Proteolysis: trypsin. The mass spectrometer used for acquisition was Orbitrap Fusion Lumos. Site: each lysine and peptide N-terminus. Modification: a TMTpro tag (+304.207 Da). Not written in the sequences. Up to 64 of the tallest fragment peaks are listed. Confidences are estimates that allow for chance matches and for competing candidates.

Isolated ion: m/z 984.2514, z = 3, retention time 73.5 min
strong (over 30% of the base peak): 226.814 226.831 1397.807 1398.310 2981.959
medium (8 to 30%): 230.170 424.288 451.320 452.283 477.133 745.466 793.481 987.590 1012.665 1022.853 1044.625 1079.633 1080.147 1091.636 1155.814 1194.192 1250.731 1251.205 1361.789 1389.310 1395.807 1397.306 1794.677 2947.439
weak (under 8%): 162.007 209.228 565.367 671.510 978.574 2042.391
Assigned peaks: 451.320 -> y1, 1012.665 -> y3, 1079.633 -> y12 2+, 452.283 -> b1, 565.367 -> b2, 793.481 -> b4, 978.574 -> b6, 1091.636 -> b7, 1250.731 -> b15 2+, 424.288 -> a1
Peptide: FLLDANLGKGEGDKEK
Assignment confidence: probable, 90%
Mods: only the fixed ones; Elemental formula: C108[13C]28H224N24[15N]8O38; Theoretical neutral mass: 2949.7281 Da; Mass error: +1.4 ppm; Share of listed intensity explained: 20%; Cleavages seen: 7 of 15; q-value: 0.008; Order not fixed by the main ion series: L3-D4, A5-N6, G8-D13, K14-E15